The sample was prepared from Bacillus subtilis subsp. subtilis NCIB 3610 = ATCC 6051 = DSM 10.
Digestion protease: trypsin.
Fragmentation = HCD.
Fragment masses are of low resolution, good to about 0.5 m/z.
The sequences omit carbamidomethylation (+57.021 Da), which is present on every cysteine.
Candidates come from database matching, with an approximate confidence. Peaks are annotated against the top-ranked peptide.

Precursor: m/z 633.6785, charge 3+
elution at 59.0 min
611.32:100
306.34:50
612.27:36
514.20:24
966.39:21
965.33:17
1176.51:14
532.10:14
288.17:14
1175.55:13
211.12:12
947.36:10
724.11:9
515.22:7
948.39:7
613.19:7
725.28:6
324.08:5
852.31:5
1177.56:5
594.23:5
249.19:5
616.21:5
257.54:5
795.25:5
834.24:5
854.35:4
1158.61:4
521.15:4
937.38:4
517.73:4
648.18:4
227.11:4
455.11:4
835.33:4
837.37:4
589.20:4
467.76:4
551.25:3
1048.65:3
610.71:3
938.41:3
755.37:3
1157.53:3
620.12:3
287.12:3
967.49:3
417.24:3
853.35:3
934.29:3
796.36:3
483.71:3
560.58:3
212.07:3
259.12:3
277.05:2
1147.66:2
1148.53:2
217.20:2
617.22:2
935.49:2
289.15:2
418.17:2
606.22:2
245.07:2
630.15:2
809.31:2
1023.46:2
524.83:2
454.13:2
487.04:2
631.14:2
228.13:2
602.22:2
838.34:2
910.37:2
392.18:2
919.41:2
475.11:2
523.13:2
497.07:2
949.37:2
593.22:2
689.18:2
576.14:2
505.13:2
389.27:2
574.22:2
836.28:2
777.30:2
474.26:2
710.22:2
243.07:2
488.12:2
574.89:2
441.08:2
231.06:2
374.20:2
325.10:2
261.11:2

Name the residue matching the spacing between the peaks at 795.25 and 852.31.
The spacing comes out at 57.06. That corresponds to glycine (G), residue mass 57.02.

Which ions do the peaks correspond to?
288.17  y2 +IR
417.24  y3 +E
514.20  y4 +P
611.32  y5 +P
306.34  y5^2
837.37  y7 +LI
467.76  y8^2 +P
277.05  b2 +EF
648.18  b5 +YAH
795.25  b6 +F
852.31  b7 +G
965.33  b8 +L
532.10  b9^2 +P
1175.55  b10 +L
594.23  y5-17
947.36  b8-18
1157.53  b10-18
612.27  y5 13C
796.36  b6 13C
838.34  y7 13C
853.35  b7 13C
948.39  b8-18 13C

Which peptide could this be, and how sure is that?
EFYAHFGLPLIPPEIR [99%]